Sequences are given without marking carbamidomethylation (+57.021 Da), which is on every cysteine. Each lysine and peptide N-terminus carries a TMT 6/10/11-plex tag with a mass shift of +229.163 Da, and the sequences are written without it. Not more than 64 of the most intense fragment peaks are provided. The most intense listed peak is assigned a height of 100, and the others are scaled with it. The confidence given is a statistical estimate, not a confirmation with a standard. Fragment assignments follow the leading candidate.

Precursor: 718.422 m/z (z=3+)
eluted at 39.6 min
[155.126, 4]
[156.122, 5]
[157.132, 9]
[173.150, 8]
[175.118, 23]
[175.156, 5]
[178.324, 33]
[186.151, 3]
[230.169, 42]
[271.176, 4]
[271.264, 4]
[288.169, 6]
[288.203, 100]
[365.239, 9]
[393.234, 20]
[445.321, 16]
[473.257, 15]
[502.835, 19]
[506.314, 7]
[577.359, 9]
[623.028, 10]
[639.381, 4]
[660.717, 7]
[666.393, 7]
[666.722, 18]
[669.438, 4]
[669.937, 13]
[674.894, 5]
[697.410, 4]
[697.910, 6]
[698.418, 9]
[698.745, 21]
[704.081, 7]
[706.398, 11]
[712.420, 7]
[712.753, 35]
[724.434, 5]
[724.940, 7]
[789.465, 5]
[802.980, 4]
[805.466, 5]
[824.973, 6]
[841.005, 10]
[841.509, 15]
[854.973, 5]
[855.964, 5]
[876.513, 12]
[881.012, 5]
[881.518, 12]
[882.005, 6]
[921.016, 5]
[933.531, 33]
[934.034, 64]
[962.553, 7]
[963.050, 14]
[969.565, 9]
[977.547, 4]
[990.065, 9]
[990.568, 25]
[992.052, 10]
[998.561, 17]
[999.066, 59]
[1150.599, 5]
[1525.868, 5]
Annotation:
ion	m/z
y1	175.12
y3++	445.32
y4++	502.84
y7++	639.38
y8++	674.89
y9++	724.43
y12++	881.01
b1	393.23
b2	506.31
b3	577.36
b4	706.40
b5	805.47
b6	876.51
b7	977.55
b12++	990.07
y8-NH3++	666.39
a1	365.24
precursor-H2O+++	712.42
precursor-NH3+++	712.75
intact tag	230.17
y9++ iso1	724.94
Putative peptide: YLAEVATGDDKKR
How sure: 0.99
Close rivals: n/a
Modified residues: only the fixed ones
Chemical formula: C87[13C]12H164N21[15N]3O28
Theoretical neutral mass: 2152.2461 Da
Intensity explained: 30%
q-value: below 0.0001
Taxon: Homo sapiens

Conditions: Sample from Homo sapiens. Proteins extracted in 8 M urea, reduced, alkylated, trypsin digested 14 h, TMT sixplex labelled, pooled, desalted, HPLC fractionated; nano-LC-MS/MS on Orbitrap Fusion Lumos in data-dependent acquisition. Sample details: material: cultured cells. Protease for the digest: trypsin. Recorded with HCD fragmentation (instrument: Orbitrap Fusion Lumos).